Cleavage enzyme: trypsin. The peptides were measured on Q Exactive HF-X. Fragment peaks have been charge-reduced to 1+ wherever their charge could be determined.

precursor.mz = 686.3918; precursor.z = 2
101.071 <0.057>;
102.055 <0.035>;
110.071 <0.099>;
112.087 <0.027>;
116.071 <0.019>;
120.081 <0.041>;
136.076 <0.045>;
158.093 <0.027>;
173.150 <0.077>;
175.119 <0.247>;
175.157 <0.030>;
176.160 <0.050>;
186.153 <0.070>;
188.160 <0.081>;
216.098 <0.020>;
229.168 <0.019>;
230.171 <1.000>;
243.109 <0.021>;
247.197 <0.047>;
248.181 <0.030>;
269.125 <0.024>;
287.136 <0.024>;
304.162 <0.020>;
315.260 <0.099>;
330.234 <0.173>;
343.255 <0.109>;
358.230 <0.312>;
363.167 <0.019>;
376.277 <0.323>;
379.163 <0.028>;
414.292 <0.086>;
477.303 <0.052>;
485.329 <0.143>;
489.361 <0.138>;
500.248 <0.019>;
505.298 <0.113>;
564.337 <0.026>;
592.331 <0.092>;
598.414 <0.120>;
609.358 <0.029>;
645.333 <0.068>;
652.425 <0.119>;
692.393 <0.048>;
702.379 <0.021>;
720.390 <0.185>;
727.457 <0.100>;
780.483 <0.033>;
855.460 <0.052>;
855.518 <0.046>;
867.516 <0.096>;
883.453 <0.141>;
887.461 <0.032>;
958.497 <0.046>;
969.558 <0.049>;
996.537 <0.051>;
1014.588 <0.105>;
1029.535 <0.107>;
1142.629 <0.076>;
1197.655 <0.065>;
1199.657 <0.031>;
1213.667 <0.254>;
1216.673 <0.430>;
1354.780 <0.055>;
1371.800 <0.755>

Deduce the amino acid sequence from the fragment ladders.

The precursor m/z of 686.3918 at charge 2+ translates to a neutral mass of 1370.769 Da.

y series, read from the C-terminus, starting from water plus a proton (19.018):
y1 175.119: +156.101 = R
y2 304.162: +129.043 = E
y? 645.333: +341.171 = a stretch of undetermined residues
y? 887.461: +242.128 = a mass that would fit E + L/I
y? 958.497: +71.036 = A
y? 1029.535: +71.038 = A
What remains between the final y ion and the whole peptide (MH+)? 342.24 = L/I with the terminal +229.16

For the b series, read from the N-terminus and start from a proton (1.007):
b1 343.255: +342.248 = L/I with the terminal +229.16
b2 414.292: +71.037 = A
b3 485.329: +71.037 = A
b4 598.414: +113.085 = L/I
b5 727.457: +129.043 = E
b6 855.518: +128.061 = Q
b7 969.558: +114.040 = N
Mass difference, last b ion to MH+ minus H2O: 384.21 = a stretch of undetermined residues

The complement of y 304.162 lies 99.06 from b 969.558: V

Matched peptide: [+229.1629]-LAALEQNVER. Calculated mass: 1370.772 Da. Telling L from I takes more than these masses.

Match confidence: high
Fragment assignments:
  175.119 y1
  304.162 y2
  645.333 y5
  887.461 y7
  958.497 y8
  1029.535 y9
  343.255 b1
  414.292 b2
  485.329 b3
  598.414 b4
  727.457 b5
  855.518 b6
  969.558 b7
  158.093 y1-17
  287.136 y2-17
  500.248 y4-17
  315.260 a1
  101.071 imm. Q
  102.055 imm. E
  112.087 imm. R-17
  230.171 intact tag